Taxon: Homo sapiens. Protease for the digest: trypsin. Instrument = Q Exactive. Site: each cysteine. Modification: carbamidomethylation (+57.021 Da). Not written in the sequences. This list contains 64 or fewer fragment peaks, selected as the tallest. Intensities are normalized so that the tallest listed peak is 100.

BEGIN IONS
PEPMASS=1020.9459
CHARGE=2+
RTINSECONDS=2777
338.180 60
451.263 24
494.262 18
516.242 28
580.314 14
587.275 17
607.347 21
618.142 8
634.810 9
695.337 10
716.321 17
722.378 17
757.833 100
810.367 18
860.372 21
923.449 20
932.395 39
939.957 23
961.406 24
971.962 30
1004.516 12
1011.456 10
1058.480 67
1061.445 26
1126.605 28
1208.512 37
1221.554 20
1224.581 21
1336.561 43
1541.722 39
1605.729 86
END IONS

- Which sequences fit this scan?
  SHILEDDENS(+79.97)VDISM(+15.99)LK - 99%

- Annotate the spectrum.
  m/z 494.262: y4
m/z 607.347: y5 +I
m/z 722.378: y6 +D
m/z 338.180: b3 +SHI
m/z 451.263: b4 +L
m/z 580.314: b5 +E
m/z 695.337: b6 +D
m/z 810.367: b7 +D
m/z 1004.516: y9-H3PO4
m/z 1605.729: y14-H3PO4
m/z 1221.554: b11-H3PO4
m/z 1336.561: b12-H3PO4
m/z 971.962: prec-H3PO4 2+